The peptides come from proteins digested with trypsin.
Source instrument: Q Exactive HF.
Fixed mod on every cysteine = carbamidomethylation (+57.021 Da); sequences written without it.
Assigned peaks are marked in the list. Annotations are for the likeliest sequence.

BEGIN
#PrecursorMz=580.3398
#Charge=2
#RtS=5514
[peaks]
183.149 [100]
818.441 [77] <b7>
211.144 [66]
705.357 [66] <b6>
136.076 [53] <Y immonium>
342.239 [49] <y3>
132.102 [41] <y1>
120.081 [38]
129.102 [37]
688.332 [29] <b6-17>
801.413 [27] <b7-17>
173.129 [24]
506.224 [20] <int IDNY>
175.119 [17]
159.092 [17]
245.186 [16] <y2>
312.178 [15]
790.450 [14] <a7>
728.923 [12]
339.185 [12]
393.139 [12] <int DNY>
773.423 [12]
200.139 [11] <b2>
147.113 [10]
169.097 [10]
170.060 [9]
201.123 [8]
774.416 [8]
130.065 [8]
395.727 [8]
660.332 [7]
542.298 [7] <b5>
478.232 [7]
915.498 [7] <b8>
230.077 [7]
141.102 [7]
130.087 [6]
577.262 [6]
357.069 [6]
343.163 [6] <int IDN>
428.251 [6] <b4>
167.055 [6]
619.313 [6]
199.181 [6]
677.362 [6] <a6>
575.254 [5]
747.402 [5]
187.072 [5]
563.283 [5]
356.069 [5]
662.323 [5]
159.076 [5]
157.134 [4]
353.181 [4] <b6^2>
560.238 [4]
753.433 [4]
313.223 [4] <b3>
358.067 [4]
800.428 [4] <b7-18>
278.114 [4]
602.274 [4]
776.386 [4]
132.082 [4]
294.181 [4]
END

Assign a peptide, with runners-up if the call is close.
1. AKIDNYIPIL (prob. 98%)

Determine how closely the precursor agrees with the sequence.
The computed m/z is 580.3397; the error is therefore +0.2 ppm.